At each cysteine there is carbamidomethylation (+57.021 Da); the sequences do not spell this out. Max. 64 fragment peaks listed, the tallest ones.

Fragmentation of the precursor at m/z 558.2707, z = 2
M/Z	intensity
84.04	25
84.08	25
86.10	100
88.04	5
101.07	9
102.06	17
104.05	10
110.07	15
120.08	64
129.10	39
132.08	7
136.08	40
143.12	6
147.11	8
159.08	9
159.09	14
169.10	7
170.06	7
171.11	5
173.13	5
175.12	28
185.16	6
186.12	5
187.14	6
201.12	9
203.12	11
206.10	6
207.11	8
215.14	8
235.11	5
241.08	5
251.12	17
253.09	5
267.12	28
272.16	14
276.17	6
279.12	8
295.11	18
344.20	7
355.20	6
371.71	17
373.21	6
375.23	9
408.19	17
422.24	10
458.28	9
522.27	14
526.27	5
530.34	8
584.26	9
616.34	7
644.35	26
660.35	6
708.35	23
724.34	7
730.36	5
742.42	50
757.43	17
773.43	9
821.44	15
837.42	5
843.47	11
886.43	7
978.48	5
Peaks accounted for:
mz,ion
86.10,Imm-L/I
104.05,Imm-M
120.08,Imm-F
159.09,Imm-W
175.12,y1
267.12,a2
276.17,y2
295.11,b2
344.20,b3-CH4SO
375.23,y3
408.19,b3
522.27,y4
526.27,p-CH4SO(2+)
644.35,y5-CH4SO
708.35,y5
757.43,y6-CH4SO
821.44,y6
Possible peptides:
1) M[Oxidation]FLWM[Oxidation]VTR 99%
PTMs: oxidation on M1 and oxidation on M5 | Elemental formula: C51H78N12O12S2 | Error: -3.1 ppm | Share of listed intensity explained: 44% | Residues the ladder does not order: M1-F2

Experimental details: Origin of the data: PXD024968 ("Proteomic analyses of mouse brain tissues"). Sample source (organism): Mus musculus. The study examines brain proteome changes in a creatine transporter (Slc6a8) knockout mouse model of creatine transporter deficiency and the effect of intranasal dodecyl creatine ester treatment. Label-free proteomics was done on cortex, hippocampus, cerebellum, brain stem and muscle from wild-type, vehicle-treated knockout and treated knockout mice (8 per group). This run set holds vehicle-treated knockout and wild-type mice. Protease used: trypsin. Peptides were fragmented with HCD and the spectra were recorded on Q Exactive HF.